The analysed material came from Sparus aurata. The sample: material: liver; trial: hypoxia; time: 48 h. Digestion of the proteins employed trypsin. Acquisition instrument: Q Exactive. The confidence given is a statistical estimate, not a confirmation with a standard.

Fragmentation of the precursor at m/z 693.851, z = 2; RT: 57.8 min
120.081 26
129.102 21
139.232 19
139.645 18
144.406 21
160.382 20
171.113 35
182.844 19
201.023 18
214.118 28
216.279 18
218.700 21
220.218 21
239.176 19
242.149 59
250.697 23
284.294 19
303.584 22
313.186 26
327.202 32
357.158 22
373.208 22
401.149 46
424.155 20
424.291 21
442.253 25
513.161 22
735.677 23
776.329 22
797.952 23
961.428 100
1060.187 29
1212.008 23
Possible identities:
1) VAAALPGMDSTPEK - 90%
Mods: none | Formula: C59H99N15O21S | Share of listed intensity explained: 42% | Backbone bonds with an ion: 5 of 13 | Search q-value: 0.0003 | Source protein: RAB41, member RAS oncogene family (rab41, A0A671UP10) | Location: 173-186 | Measured neutral mass: 1385.687 Da | Stretches of unproven order: V1-A2, P6-T11, P12-K14
Explained peaks:
120.081 26 n/a
129.102 21 y1-H2O
139.232 19 n/a
139.645 18 n/a
144.406 21 n/a
160.382 20 n/a
171.113 35 b2
182.844 19 n/a
201.023 18 n/a
214.118 28 int. AAA
216.279 18 n/a
218.700 21 n/a
220.218 21 n/a
239.176 19 n/a
242.149 59 b3
250.697 23 n/a
284.294 19 n/a
303.584 22 n/a
313.186 26 b4
327.202 32 int. AAAL
357.158 22 n/a
373.208 22 y3
401.149 46 int. PGMD
424.155 20 n/a
424.291 21 n/a
442.253 25 n/a
513.161 22 n/a
735.677 23 n/a
776.329 22 n/a
797.952 23 n/a
961.428 100 y9
1060.187 29 n/a
1212.008 23 n/a